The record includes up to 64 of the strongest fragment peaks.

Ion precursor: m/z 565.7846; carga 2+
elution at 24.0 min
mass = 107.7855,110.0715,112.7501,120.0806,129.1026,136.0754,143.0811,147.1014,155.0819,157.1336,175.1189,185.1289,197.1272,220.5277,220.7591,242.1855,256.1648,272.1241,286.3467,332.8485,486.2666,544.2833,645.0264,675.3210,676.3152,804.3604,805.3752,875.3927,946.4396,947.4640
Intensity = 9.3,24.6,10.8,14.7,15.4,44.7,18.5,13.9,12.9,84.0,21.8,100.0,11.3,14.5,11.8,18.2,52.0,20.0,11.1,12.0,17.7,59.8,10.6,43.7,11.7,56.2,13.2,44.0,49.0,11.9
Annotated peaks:
| m/z | ion |
|---|---|
| 175.1189 | y(1) |
| 544.2833 | y(5) |
| 675.3210 | y(6) |
| 804.3604 | y(7) |
| 875.3927 | y(8) |
| 946.4396 | y(9) |
| 185.1289 | b(2) |
| 256.1648 | b(3) |
| 157.1336 | a(2) |
| 143.0811 | int AA |
| 155.0819 | int GP |
| 272.1241 | int AAE |
Best match: ALAAEMGPNTR 0.99
Elemental formula: C46H79N15O16S
Explained intensity: 67%
Bonds covered: 6 of 10
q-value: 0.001
Organism: Oryza sativa
Order not shown by the fragments: A1-L2, G7-T10

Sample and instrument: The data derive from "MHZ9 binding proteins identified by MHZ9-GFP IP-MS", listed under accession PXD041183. Source species: Oryza sativa. The sample: material: etiolated seedlings; treatment: ethylene; dose: 10 μL/L; time: 8 h ethylene, 2-day-old seedlings; extract: GFP-Trap immunoprecipitation. Proteolytic enzyme: trypsin. The spectra were recorded on Q Exactive.